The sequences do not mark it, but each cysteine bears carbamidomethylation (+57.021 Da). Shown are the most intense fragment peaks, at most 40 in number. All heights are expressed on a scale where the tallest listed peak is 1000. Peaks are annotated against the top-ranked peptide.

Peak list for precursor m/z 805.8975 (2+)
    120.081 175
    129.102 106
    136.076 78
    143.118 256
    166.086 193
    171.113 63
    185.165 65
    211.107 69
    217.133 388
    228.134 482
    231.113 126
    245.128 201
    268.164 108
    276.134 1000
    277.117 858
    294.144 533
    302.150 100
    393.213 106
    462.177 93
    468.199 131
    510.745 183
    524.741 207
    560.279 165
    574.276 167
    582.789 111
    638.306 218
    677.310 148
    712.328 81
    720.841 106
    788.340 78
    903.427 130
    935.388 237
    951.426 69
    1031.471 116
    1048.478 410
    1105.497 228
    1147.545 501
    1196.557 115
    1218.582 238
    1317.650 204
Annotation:
- imm F, 120.081
- a2+, 143.118
- y1+, 166.086
- b2+, 171.113
- b3+, 268.164
- y2-H2O+, 276.134
- y2-NH3+, 277.117
- y2+, 294.144
- internal PFG, 302.150
- y3+, 393.213
- internal PFGC, 462.177
- internal PFGCSK, 677.310
- y12-NH3++, 712.328
- y12++, 720.841
- b10+, 1105.497
- y10+, 1196.557
- b11+, 1218.582
- b12+, 1317.650
Top hit: GLPFGCSKEEIVQF (0.99)
Chemical formula: C73H111N17O22S
Monoisotopic mass: 1609.7810 Da
Cleavages seen: 7 of 13

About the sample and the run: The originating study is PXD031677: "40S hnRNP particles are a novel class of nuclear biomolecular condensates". Material from Homo sapiens was analysed. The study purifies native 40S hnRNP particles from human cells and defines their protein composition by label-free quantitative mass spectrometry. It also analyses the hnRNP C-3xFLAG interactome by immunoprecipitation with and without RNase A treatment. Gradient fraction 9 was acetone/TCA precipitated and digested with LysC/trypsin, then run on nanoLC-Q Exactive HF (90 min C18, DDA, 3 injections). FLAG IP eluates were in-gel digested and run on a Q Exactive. The sample was digested using trypsin.